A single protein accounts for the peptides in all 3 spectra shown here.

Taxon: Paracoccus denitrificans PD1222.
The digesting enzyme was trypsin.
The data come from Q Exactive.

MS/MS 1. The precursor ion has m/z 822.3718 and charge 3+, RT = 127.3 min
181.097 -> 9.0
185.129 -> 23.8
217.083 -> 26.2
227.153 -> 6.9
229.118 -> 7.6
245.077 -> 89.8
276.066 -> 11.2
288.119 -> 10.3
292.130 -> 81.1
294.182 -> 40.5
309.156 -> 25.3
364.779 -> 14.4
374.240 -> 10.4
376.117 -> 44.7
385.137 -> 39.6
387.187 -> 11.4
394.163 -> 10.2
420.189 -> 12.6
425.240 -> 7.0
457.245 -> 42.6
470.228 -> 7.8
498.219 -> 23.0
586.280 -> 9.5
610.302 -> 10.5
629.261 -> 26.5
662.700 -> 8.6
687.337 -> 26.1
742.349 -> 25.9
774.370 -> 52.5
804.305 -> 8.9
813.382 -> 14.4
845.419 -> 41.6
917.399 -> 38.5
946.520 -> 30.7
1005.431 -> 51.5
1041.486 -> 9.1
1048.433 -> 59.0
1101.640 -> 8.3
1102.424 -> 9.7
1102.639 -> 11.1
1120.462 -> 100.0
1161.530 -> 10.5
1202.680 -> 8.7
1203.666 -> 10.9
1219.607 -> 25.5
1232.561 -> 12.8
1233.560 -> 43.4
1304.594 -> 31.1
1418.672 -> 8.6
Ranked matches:
1. AGYQPGDDIMLALDC(cam)ASTEYFK: 0.99
Peak identities: 294.182 y2 | 457.245 y3 | 586.280 y4 | 687.337 y5 | 774.370 y6 | 845.419 y7 | 1005.431 y8 | 1120.462 y9 | 1233.560 y10 | 1304.594 y11 | 292.130 b3 | 420.189 b4 | 804.305 b8 | 917.399 b9 | 1048.433 b10 | 1161.530 b11 | 1232.561 b12 | 185.129 internal-LA | 229.118 internal-DI | 276.066 internal-DC(cam) | 385.137 internal-PGDD | 394.163 internal-TEY | 498.219 internal-PGDDI | 629.261 internal-PGDDIM

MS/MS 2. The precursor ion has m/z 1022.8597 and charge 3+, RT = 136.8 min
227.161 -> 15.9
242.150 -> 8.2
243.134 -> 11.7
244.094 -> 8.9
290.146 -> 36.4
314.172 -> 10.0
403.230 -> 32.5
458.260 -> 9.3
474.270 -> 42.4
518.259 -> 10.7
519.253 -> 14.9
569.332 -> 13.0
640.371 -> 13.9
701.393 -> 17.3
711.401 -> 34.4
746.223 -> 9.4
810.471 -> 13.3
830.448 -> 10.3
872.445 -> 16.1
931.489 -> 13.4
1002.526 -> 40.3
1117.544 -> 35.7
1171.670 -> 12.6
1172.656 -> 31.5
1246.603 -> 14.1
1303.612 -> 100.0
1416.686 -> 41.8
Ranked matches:
1. GVLEAVAAVNGEIAENLIGEDATEQVAIDR: 0.99
Peak identities: 290.146 y2 | 403.230 y3 | 474.270 y4 | 701.393 y6 | 830.448 y7 | 931.489 y8 | 1002.526 y9 | 1117.544 y10 | 1246.603 y11 | 1303.612 y12 | 1416.686 y13 | 569.332 b6 | 640.371 b7 | 711.401 b8 | 810.471 b9 | 242.150 internal-AVA | 243.134 internal-LE | 244.094 internal-EN | 314.172 internal-LEA

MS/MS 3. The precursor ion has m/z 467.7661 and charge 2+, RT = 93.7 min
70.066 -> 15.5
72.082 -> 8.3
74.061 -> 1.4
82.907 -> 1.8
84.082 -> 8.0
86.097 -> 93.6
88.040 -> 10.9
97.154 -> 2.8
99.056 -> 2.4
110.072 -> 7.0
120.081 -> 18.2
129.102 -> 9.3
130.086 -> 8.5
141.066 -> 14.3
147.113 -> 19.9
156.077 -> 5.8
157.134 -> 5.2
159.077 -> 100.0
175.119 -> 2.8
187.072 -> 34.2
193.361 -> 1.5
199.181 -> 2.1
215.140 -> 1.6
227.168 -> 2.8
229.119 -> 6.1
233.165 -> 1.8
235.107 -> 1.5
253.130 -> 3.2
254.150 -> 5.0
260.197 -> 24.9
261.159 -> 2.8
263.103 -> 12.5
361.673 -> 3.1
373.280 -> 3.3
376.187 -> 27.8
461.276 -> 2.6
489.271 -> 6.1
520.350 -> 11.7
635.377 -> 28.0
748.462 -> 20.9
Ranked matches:
1. DALDFILK: 0.99
Peak identities: 147.113 y1 | 260.197 y2 | 373.280 y3 | 520.350 y4 | 635.377 y5 | 748.462 y6 | 187.072 b2 | 129.102 y1-H2O | 130.086 y1-NH3 | 88.040 a1 | 159.077 a2 | 229.119 internal-LD | 233.165 internal-FI-CO | 235.107 internal-DF-CO | 261.159 internal-FI | 263.103 internal-DF | 376.187 internal-LDF | 489.271 internal-LDFI | 84.082 Imm-K-NH3 | 86.097 Imm-L/I | 120.081 Imm-F

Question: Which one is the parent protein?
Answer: Enolase (eno, A1B9D2).

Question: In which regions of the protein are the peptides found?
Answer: GVLEAVAAVNGEIAENLIGEDATEQVAIDR (63-92), DALDFILK (217-224), AGYQPGDDIMLALDCASTEYFK (229-250).

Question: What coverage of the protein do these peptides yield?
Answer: 14% of the protein: 60 of 425 residues.